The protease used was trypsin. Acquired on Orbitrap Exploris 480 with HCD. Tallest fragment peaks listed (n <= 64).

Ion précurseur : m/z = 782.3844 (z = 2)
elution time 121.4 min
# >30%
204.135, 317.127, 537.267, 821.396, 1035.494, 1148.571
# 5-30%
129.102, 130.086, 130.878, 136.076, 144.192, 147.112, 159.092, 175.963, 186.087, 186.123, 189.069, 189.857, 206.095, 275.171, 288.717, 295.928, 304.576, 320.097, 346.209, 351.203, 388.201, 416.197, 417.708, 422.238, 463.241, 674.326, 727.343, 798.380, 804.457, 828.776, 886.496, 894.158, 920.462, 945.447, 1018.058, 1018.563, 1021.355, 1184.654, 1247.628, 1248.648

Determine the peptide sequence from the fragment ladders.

From precursor m/z 782.3844 and charge 2+, the neutral mass comes to 1562.754 Da.

y series read C-terminus first; origin at water plus a proton (19.018):
y1 147.112: +128.094 = K
y2 204.135: +57.023 = G
y3 351.203: +147.068 = F
y4 422.238: +71.035 = A
y5 537.267: +115.029 = D
y6 674.326: +137.059 = H
y7 821.396: +147.070 = F
y8 920.462: +99.066 = V
y9 1035.494: +115.032 = D
y10 1148.571: +113.077 = L/I
Gap from the last y ion to MH+: 415.19 = a gap (residues unknown)

b-ion ladder, read starting at the N-terminus, from a single proton (1.007):
b2 189.069: +188.062 = tentatively G + M, or S + T, order unknown
b3 317.127: +128.058 = Q
b4 416.197: +99.070 = V

Combined: [gap 188.062]QVLDVFHDAFGK. These steps give only the mass of each gap. I and L are not distinguished.

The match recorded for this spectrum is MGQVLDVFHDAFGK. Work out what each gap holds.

The gap of 188.062 is MG, calculated 188.062.
The whole peptide comes to 1562.755 Da, against 1562.754 measured.

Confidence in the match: firm
Peak annotations:
b3+: 317.127
y10+: 1148.571
y9+: 1035.494
y2+: 204.135
y7+: 821.396
y5+: 537.267
y8+: 920.462
b4+: 416.197
y6+: 674.326
y1+: 147.112
y1-H2O+: 129.102
y4+: 422.238
b2+: 189.069
a4+: 388.201
y2-H2O+: 186.123
y1-NH3+: 130.086
internal GQ: 186.087
y3+: 351.203